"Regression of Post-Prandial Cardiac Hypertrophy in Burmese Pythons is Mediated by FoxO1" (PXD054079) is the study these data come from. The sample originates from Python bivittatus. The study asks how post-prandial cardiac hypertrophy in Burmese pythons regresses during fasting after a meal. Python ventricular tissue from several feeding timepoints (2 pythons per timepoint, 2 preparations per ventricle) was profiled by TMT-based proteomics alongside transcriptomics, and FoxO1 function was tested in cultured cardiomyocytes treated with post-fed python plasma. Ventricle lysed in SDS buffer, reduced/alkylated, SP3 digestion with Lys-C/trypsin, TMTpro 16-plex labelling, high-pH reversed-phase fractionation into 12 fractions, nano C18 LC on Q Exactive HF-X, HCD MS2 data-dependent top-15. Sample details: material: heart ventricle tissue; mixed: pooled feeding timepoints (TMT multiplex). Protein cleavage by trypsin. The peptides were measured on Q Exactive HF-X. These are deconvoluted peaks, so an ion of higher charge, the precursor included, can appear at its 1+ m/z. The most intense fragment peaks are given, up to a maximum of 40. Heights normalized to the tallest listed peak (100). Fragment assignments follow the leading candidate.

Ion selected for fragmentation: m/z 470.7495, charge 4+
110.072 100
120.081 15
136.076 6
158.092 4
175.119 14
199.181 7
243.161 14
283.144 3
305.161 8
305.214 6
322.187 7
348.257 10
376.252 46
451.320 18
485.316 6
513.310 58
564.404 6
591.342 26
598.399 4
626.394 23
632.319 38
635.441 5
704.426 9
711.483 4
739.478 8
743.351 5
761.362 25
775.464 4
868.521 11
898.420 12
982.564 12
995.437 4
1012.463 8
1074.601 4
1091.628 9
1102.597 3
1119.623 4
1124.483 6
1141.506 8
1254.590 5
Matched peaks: 175.12 y1 +R | 322.19 y2 +F | 632.32 y4 +YF | 761.36 y5 +E | 898.42 y6 +H | 1012.46 y7 +N | 1141.51 y8 +E | 1254.59 y9 +I | 376.25 b1 +[+304.2071]-A | 513.31 b2 +H | 626.39 b3 +L | 739.48 b4 +I | 868.52 b5 +E | 982.56 b6 +N | 1119.62 b7 +H | 158.09 y1-NH3 | 305.16 y2-NH3 | 743.35 y5-H2O | 995.44 y7-NH3 | 1124.48 y8-NH3 | 1102.60 b7-NH3 | 348.26 a1 | 485.32 a2 | 598.40 a3 | 711.48 a4 | 1091.63 a7 | 110.07 H immonium | 120.08 F immonium | 136.08 Y immonium | 305.21 tag ion
Sequence: [+304.2071]-AHLIENHEYFFR
Match confidence: 99%
Modified residues: a TMTpro tag on the N-terminus | Matched intensity: 83% | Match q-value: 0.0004 | Observed mass: 1878.969 Da | Order not fixed by the main ion series: Y9-F10